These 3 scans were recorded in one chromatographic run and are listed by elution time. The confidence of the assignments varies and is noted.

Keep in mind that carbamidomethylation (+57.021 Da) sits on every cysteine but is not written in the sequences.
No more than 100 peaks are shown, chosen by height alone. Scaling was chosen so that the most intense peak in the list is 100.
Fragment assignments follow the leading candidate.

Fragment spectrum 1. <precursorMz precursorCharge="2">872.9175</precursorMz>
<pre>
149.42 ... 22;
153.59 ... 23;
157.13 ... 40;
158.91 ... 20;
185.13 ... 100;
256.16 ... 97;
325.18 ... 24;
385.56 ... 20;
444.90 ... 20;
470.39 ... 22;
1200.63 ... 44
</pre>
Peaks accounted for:
185.13  b2+ +AL
256.16  b3+ +A
157.13  a2+
Proposed peptide: ALALSSGPTWEGHSM[Oxidation]GK
Posterior probability: 0.60
Runners-up: none of these 0.40
Observed mass: 1743.820 Da

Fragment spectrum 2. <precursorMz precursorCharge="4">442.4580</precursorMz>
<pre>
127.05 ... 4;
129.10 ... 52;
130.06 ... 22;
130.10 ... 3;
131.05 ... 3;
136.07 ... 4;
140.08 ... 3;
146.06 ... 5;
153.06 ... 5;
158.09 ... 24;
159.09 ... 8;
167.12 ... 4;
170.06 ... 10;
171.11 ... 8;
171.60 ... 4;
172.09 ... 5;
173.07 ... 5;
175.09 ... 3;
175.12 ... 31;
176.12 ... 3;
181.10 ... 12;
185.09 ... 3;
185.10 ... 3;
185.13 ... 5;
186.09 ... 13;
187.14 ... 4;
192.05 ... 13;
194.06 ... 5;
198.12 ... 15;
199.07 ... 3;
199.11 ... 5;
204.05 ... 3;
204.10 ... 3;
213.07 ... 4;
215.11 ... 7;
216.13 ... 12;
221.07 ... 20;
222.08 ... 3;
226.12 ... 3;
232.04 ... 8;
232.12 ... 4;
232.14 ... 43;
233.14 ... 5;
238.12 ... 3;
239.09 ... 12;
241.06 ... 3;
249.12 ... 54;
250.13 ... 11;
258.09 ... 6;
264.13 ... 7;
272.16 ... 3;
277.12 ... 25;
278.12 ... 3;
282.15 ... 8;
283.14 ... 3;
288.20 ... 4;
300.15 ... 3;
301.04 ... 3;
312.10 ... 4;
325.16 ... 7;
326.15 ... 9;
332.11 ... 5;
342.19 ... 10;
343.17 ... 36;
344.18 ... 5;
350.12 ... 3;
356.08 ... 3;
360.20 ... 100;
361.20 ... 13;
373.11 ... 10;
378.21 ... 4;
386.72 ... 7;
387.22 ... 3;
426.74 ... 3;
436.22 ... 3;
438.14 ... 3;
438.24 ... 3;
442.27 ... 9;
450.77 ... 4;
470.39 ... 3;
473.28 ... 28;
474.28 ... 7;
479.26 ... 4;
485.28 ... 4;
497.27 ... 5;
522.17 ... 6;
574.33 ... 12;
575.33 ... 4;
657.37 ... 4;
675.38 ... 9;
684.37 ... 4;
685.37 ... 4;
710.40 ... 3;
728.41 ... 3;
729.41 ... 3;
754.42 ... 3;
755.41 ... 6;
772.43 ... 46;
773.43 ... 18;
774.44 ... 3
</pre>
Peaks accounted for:
175.12  y1+ +R
232.14  y2+ +G
181.10  y3++ +E
343.17  b3+ +ADR
172.09  b3++
158.09  y1-NH3+
215.11  y2-NH3+
325.16  b3-H2O+
326.15  b3-NH3+
176.12  y1+ iso1
233.14  y2+ iso1
344.18  b3+ iso1
Proposed peptide: ADRELDAM[Oxidation]KLSCEGR
Posterior probability: 0.85
Runners-up: none of these 0.15
Mass error: -3.3 ppm
Intensity explained: 19%
Backbone bonds with an ion: 4 of 14
Source protein: Urease accessory protein UreF (ureF, A0A0K2G9Z2)
Protein's organism: Nitrospira moscoviensis
Observed mass: 1765.803 Da

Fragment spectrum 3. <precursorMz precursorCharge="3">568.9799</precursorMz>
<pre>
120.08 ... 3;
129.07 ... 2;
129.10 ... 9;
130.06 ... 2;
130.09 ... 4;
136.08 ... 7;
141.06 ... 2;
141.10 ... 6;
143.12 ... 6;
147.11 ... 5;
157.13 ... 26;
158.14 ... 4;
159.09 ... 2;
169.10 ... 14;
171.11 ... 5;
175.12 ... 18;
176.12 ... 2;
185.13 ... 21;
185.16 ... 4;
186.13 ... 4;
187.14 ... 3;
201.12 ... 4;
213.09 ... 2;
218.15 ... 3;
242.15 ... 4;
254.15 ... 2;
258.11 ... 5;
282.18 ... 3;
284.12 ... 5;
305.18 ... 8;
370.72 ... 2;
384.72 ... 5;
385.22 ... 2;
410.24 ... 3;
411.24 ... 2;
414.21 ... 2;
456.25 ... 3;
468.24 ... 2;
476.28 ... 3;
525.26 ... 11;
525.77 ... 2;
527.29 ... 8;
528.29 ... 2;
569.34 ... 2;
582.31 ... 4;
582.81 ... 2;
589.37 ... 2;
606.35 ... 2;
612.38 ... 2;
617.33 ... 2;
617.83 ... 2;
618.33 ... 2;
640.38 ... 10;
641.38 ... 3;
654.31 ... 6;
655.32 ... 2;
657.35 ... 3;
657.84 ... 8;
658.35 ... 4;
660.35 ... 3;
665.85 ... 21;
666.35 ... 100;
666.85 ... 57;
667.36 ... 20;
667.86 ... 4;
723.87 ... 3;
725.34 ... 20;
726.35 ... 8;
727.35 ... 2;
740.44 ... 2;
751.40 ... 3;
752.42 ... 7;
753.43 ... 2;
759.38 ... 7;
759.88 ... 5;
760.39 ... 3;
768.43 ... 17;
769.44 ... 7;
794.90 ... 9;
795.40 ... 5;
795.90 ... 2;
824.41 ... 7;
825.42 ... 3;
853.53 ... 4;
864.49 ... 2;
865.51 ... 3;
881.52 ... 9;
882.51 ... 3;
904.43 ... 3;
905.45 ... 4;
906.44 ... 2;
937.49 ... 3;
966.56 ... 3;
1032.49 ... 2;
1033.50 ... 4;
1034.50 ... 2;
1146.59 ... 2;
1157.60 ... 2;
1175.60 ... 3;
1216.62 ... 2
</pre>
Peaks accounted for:
147.11  y1+ +K
218.15  y2+ +A
305.18  y3+ +S
468.24  y4+ +Y
525.26  y5+ +G
654.31  y6+ +E
725.34  y7+ +A
824.41  y8+ +V
937.49  y9+ +L
414.21  b3+ +QRE
527.29  b4+ +I
640.38  b5+ +L
768.43  b6+ +Q
384.72  b6++
881.52  b7+ +L
129.10  y1-H2O+
130.09  y1-NH3+
201.12  y2-NH3+
751.40  b6-NH3+
864.49  b7-NH3+
612.38  a5+
740.44  a6+
258.11  int. AEG
136.08  Y immonium
385.22  b6++ iso1
528.29  b4+ iso1
641.38  b5+ iso1
726.35  y7+ iso1
727.35  y7+ iso2
769.44  b6+ iso1
825.42  y8+ iso1
882.51  b7+ iso1
Proposed peptide: QREILQLVAEGYSAK
Posterior probability: 0.99
Mass error: -1.6 ppm
Intensity explained: 28%
Backbone bonds with an ion: 12 of 14
Source protein: Response regulator, LuxR family (NITMOv2_4038, A0A0K2GIJ7)
Protein's organism: Nitrospira moscoviensis
Observed mass: 1703.918 Da
Probable second peptide in the scan: AVTLYLSTLR/2 at m/z 568.83, with b2+ 171.11, y1+ 175.12, y4+ 476.28, y5+ 589.37, y6+ 752.42, y7+ 865.51, y8+ 966.56

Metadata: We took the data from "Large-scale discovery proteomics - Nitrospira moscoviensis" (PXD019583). organism=Nitrospira moscoviensis. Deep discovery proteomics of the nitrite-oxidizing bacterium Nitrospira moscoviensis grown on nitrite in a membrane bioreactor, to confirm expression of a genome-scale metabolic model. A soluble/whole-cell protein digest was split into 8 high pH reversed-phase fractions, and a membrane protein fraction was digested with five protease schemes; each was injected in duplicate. Digestion was done with trypsin. For these measurements the instrument was Q Exactive.